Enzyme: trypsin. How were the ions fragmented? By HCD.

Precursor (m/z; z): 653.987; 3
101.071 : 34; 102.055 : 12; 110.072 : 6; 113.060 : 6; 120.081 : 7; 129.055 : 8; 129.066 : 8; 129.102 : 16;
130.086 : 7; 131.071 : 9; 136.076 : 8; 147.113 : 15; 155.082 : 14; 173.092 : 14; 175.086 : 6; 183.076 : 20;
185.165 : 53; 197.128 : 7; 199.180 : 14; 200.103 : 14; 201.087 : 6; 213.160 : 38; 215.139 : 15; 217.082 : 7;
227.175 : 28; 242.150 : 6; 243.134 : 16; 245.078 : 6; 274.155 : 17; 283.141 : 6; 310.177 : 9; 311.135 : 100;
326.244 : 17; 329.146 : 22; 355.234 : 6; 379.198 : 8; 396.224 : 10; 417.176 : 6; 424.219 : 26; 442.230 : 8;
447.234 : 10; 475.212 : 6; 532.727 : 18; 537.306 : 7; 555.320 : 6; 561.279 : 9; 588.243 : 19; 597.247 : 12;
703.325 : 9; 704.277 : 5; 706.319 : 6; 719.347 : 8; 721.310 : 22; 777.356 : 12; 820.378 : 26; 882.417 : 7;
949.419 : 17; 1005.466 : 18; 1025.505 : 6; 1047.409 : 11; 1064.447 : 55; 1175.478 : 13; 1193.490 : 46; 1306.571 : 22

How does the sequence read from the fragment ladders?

Since the precursor at m/z 653.987 has charge 3+, its neutral mass is 1958.939 Da.

The y ladder begins at 19.018 (water plus a proton) and is read from the C-terminus:
y1 147.113: +128.095 = K
y2 310.177: +163.064 = Y
y3 447.234: +137.057 = H
y4 561.279: +114.045 = N
y5 721.310: +160.031 = C(+57.02)
y6 820.378: +99.068 = V
y7 949.419: +129.041 = E
y8 1064.447: +115.028 = tentatively D
y9 1193.490: +129.043 = E
y10 1306.571: +113.081 = L/I
Intact peptide (MH+) less the final y ion: 653.38 = unidentified residues

b ions, from the N-terminus, starting at a proton (1.007):
b2 201.087: +200.080 = a gap that fits A + E (order open)
b3 329.146: +128.059 = Q
b4 442.230: +113.084 = L/I

Between the cleavages of b 442.230 and y 1306.571, by the precursor mass: 212.15 = a gap that fits L/I + V (order open)

From these steps alone: [200.080]QL[212.15]LE[115.028]EVC(+57.02)NHYK. Each L may be isoleucine.

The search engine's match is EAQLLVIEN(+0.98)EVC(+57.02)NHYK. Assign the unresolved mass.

EA weighs 200.080, for the gap of 200.080.
LV weighs 212.152, for the gap of 212.15.
N(+0.98) weighs 115.027, for the gap of 115.028.
Total: 1958.941 Da calculated, 1958.939 Da from the precursor.

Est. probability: 99%
Ions assigned: b3-H2O 311.14, y8 1064.45, LV-CO internal 185.17, y9 1193.49, LV internal 213.16, immonium Q 101.07, LL internal 227.18, y6 820.38, b4-H2O 424.22, y5 721.31, b3 329.15, y10 1306.57, b2-H2O 183.08, y9-H2O 2+ 588.24, y8 2+ 532.73, LLV internal 326.24, y7 949.42, IE internal 243.13, y1-H2O 129.10, y1 147.11, IE-CO internal 215.14, AQ internal 200.10, a2 173.09, LL-CO internal 199.18, y9-H2O 1175.48, y9 2+ 597.25, a1 102.06, y3 447.23, y2 310.18, y11 2+ 703.33, y4 561.28, immonium Y 136.08, b4 442.23, EN(+0.98)-CO internal 217.08, b5-H2O 537.31, y1-NH3 130.09, y7 2+ 475.21, immonium H 110.07, EN(+0.98) internal 245.08, b2 201.09, QLL internal 355.23, QL internal 242.15, y5-NH3 704.28